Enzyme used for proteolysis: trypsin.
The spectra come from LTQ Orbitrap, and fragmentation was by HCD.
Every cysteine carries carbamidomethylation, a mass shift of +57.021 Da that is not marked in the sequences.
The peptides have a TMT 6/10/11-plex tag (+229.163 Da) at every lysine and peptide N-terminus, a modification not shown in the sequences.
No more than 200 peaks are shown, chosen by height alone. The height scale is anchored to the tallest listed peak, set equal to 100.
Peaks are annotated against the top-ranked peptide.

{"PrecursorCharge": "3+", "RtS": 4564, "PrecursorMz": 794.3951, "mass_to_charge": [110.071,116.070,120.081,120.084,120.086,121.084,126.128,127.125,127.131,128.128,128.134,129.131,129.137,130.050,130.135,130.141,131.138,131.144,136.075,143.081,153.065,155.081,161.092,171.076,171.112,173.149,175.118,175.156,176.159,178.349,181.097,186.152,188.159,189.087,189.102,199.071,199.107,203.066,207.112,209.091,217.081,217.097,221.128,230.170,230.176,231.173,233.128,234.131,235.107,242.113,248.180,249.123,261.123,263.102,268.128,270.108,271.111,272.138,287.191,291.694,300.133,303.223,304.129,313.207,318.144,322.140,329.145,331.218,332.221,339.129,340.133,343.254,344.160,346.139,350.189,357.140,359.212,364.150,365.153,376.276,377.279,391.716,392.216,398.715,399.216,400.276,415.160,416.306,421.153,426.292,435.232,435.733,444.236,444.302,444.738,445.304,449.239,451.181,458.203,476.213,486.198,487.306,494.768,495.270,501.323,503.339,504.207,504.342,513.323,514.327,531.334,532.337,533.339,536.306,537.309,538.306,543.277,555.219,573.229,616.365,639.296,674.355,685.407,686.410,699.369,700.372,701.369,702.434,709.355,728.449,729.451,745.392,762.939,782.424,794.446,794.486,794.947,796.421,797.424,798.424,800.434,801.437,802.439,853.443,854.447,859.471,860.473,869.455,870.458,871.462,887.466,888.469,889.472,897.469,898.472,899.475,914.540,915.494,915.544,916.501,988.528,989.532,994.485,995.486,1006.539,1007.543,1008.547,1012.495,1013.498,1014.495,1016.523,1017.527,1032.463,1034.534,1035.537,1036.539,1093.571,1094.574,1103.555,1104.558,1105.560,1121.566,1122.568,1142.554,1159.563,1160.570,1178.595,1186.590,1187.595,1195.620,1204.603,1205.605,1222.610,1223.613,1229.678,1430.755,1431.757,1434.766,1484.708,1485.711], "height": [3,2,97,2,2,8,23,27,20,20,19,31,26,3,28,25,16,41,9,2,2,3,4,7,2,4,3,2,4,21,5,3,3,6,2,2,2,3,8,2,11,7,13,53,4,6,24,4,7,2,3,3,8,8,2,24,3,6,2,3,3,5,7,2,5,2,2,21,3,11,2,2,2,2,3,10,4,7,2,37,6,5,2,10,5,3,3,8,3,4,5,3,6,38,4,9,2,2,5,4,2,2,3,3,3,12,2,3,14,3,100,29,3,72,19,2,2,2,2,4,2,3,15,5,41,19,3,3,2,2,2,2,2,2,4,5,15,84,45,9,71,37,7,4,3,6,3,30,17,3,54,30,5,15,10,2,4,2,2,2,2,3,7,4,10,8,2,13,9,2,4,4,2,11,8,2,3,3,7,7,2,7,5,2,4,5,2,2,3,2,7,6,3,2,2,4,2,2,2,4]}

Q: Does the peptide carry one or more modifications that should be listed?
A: No, nothing to report.

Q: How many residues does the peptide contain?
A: 17 residues in total.

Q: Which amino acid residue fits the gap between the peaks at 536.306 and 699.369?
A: A difference of 163.063 is observed; it matches tyrosine (Y), residue mass 163.063.

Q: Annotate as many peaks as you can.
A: b3 (531.334), immonium F (120.081), y4 (796.421), y2 (536.306), b6 (800.434), b7 (887.466), whole tag (230.170), y4+i (797.424), tag reporter (131.144), y3 (699.369), b2 (444.302), y1 (376.276), b6+i (801.437), tag reporter (129.131), b7+i (888.469), b7-18 (869.455), b3+i (532.337), tag reporter (130.135), tag reporter (127.125), tag reporter (129.137), tag reporter (130.141), internal-PY-28 (233.128), internal-PGD (270.108), tag reporter (126.128), b1 (331.218), tag reporter (127.131), tag reporter (128.128), tag reporter (128.134), y3+i (700.372), y2+i (537.309), b7-18+i (870.458), tag reporter (131.138), y5 (897.469), b5 (685.407), b3-18 (513.323), y6 (1012.495), internal-TF-28 (221.128), a3 (503.339), internal-DT (217.081), b8 (1034.534), a8 (1006.539), internal-SPGD (357.140), y5+i (898.472), y4^2 (398.715), y6+i (1013.498), y4+2i (798.424), immonium Y (136.075), b2+i (445.304), internal-PY (261.123), internal-SF-28 (207.112), internal-FD (263.102), immonium F+i (121.084), a8+i (1007.543), a2 (416.306), b8+i (1035.537), internal-ST-18 (171.076), b10-18 (1204.603), b9-18 (1103.555), b9-18+i (1104.558), internal-SFS-18 (304.129), internal-SF (235.107), b6+2i (802.439), internal-SF-18 (217.097), internal-TFD (364.150), b9 (1121.566), y6-18 (994.485), a7 (859.471), b10-18+i (1205.605), internal-ST (189.087), y1+i (377.279), whole tag+i (231.173), b5+i (686.410), y4^2+i (399.216), b7+2i (889.472), b9+i (1122.568), y7+i (1160.570), internal-TP-18 (181.097), a1 (303.223), internal-ST-28 (161.092), b8-18+i (1017.527), internal-PY-28+i (234.131), b8-18 (1016.523), b12+i (1485.711), y6-18+i (995.486), y7 (1159.563), b2-18 (426.292), internal-TF (249.123), internal-PGD+i (271.111), a7+i (860.473), b10 (1222.610), b3-18+i (514.327), internal-PG (155.081), b7-18+2i (871.462), b3+2i (533.339), b1+i (332.221), internal-PYC (421.153), a3+i (504.342), internal-DS (203.066), y3^2 (350.189), a9 (1093.571), a9+i (1094.574), b6-18 (782.424), y6+2i (1014.495), internal-TP-28 (171.112), internal-TP (199.107), b12 (1484.708), internal-TFD-18 (346.139), y5+2i (899.475), b9-18+2i (1105.560), b8+2i (1036.539), internal-SPG (242.113), internal-DT-18 (199.071), b10+i (1223.613), a8+2i (1008.547), y5^2 (449.239), internal-TFD+i (365.153), internal-PGDSF (504.207), internal-SFS (322.140), internal-STFD (451.181)

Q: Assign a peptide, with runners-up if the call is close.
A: TLSPGDSFSTFDTPYCK
Probability correct: 0.99

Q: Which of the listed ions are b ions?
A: b1, b2, b3, b5, b6, b7, b8, b9, b10 and b12.

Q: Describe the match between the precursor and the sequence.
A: Computed m/z 794.3960, giving -1.2 ppm error.

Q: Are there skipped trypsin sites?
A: Zero.

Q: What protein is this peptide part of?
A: Omega-amidase NIT2 (Nit2, Q9JHW2, Mus musculus), residues 131 to 147.